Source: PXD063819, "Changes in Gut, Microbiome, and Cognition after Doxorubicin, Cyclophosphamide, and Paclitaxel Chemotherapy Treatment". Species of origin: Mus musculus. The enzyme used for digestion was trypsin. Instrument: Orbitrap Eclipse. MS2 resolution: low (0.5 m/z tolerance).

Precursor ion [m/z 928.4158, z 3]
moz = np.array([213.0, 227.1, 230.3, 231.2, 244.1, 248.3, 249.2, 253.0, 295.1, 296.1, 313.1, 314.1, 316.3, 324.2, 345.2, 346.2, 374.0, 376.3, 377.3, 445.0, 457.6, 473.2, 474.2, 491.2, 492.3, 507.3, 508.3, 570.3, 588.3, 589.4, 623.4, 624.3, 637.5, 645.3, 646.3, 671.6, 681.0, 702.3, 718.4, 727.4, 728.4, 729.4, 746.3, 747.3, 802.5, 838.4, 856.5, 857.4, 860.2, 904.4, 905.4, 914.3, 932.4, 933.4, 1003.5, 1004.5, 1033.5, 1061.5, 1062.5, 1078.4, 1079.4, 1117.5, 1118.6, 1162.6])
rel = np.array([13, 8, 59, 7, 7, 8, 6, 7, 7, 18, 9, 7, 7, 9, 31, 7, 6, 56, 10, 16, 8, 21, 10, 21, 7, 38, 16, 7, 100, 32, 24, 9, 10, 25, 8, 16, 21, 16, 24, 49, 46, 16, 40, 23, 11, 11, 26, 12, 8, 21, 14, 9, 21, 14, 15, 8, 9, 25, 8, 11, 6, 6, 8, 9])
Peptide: [TMT6plex]-DQNGTWEM[Oxidation]ESNENFEGYMK[TMT6plex]
P(correct): 98%
Mods: a TMT 6/10/11-plex tag on the N-terminus, oxidation on M8 and a TMT 6/10/11-plex tag on K19
Molecular formula: C113[13C]8H177N27[15N]2O42S2
Mass error: -0.0 ppm
Measured neutral mass: 2782.226 Da
Order not shown by the fragments: N3-S10, N11-E12, G16-Y17
Explained peaks: 376.3: y1 +K[TMT6plex] | 507.3: y2 +M | 727.4: y4 +GY | 856.5: y5 +E | 1003.5: y6 +F | 1117.5: y7 +N | 681.0: y9++ +NE | 345.2: b1 +[TMT6plex]-D | 473.2: b2 +Q | 838.4: y5-H2O | 1061.5: y15-H2O++ | 570.3: b3-NH3 | 914.3: b6-NH3 | 377.3: y1 13C | 508.3: y2 13C | 857.4: y5 13C | 1004.5: y6 13C